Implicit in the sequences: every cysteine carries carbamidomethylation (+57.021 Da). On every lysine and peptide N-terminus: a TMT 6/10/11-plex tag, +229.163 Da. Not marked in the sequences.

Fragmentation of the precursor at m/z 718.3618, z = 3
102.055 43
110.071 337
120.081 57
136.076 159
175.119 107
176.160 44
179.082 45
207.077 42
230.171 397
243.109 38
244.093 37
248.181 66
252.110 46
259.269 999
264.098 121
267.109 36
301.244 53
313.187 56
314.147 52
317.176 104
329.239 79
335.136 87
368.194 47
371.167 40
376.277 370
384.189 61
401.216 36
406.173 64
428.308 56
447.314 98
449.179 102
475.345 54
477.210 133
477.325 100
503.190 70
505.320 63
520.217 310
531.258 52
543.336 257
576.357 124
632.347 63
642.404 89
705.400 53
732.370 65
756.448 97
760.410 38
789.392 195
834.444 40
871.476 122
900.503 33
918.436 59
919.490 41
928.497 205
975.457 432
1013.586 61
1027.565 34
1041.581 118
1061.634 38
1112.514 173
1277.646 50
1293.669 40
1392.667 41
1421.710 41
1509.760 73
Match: VVDVNN[Deamidated]GLHGEGPFSPER (near certain)
Modifications: deamidation on N6
Molecular formula: C91[13C]4H146N25[15N]O31
Calculated monoisotopic mass: 2152.0752 Da
Error: -5.4 ppm
Bond coverage: 14 of 17
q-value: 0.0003
Protein match: Probable butyrate kinase (buk, P54532)
Taxon: Bacillus subtilis
Measured neutral mass: 2152.064 Da
Order not shown by the fragments: P13-S15, P16-E17
Annotation:
102.055  Imm-E
110.071  Imm-H
120.081  Imm-F
175.119  y1
230.171  whole tag
244.093  int. GEG
301.244  a1
329.239  b1
384.189  y3-NH3
401.216  y3
428.308  b2
543.336  b3
642.404  b4
732.370  y6
756.448  b5
789.392  y7
871.476  b6
900.503  a7
918.436  y8
928.497  b7
975.457  y9
1013.586  a8
1041.581  b8
1112.514  y10

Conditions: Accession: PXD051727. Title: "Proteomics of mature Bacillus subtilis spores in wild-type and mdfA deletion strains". Species sampled: Bacillus subtilis PY79. Conditions of this sample: strain: PY79; material: mature spores; extract: high pH reversed-phase peptide fraction; fraction: 1. The protease used was trypsin. Spectra from Orbitrap Fusion.